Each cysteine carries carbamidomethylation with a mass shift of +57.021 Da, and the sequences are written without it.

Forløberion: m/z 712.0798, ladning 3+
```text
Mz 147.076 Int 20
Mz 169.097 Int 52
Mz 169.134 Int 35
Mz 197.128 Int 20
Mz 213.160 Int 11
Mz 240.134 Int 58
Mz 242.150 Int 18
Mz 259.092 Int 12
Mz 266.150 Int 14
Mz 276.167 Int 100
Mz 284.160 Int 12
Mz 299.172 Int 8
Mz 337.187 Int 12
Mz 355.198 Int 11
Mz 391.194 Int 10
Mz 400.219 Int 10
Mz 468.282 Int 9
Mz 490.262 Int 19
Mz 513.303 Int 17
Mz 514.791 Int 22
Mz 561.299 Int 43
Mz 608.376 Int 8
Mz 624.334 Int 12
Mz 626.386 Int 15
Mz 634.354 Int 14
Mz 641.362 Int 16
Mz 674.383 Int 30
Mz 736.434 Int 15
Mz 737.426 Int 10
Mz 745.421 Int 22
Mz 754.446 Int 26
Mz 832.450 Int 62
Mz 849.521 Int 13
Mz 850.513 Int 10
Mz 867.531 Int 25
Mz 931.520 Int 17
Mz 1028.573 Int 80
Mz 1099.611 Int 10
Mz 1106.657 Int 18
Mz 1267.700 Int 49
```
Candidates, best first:
* LQTGLQLIPAAPVSALAVDTR | 0.99
PTMs: none
Elemental formula: C95H164N26O29
Calculated monoisotopic mass: 2133.2158 Da
Explained intensity: 92%
Bonds covered: 16 of 20
Species: Porites lobata
Precursor neutral mass: 2133.218 Da
Residues the ladder does not order: L1-Q2, T3-G4, P9-A10, T20-R21
Peaks accounted for: {"internal PA": 169.097, "internal PV-CO": 169.134, "internal PV": 197.128, "internal PAA": 240.134, "b2": 242.150, "internal PVS-H2O": 266.150, "y2": 276.167, "internal PVS": 284.160, "internal GLQ": 299.172, "internal PAAP": 337.187, "internal APVS": 355.198, "y3": 391.194, "b4": 400.219, "internal PVSAL": 468.282, "y4": 490.262, "b5": 513.303, "y10++": 514.791, "y5": 561.299, "b6-NH3": 624.334, "y13++": 634.354, "b6": 641.362, "y6": 674.383, "b7-H2O": 736.434, "b7-NH3": 737.426, "y7": 745.421, "b7": 754.446, "y8": 832.450, "b8-H2O": 849.521, "b8": 867.531, "y9": 931.520, "y10": 1028.573, "y11": 1099.611, "b11": 1106.657, "y13": 1267.700}

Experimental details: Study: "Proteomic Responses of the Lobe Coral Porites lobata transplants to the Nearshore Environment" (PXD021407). Source species: Porites lobata. Sample details: material: coral fragment; extract: host S9 post-mitochondrial protein fraction, tryptic digest. The enzyme used for digestion was trypsin. Mass spectrometer: Q Exactive. Fragmentation method: HCD.